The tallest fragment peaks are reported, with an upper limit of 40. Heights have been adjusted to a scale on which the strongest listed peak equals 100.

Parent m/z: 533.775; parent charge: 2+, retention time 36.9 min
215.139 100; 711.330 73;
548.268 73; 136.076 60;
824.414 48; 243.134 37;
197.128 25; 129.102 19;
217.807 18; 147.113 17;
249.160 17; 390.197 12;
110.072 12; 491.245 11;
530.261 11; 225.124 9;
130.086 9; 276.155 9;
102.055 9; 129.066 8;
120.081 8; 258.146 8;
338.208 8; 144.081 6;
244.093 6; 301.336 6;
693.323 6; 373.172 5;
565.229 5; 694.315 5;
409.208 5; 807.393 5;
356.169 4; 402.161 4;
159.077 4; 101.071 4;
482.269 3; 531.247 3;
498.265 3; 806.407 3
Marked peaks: y1+ 147.113; y2+ 276.155; y3+ 390.197; y4+ 491.245; y5+ 548.268; y6+ 711.330; y6++ 356.169; y7+ 824.414; b2+ 243.134; y1-H2O+ 129.102; y1-NH3+ 130.086; y2-H2O+ 258.146; y3-NH3+ 373.172; y5-H2O+ 530.261; y5-NH3+ 531.247; y6-H2O+ 693.323; y7-H2O+ 806.407; y7-NH3+ 807.393; b2-H2O+ 225.124; b3-H2O+ 338.208; a1+ 102.055; a2+ 215.139; GT internal 159.077; NE internal 244.093; GTNE internal 402.161; Imm-Y 136.076
Ranked matches:
1. EILYGTNEK	99%
Formula: C47H75N11O17
Calculated mass: 1065.5342 Da
Intensity explained: 81%
Backbone bonds with an ion: 7 of 8
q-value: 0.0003
Species: Mus musculus

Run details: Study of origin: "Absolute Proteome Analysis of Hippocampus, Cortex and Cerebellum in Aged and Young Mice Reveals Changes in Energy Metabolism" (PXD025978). Material from Mus musculus was analysed. Sample conditions: strain: C57BL/10J; extract: SDS lysate, MED FASP LysC and trypsin digest. Cleaved with trypsin. The instrument was Q Exactive HF, and the fragmentation method was HCD.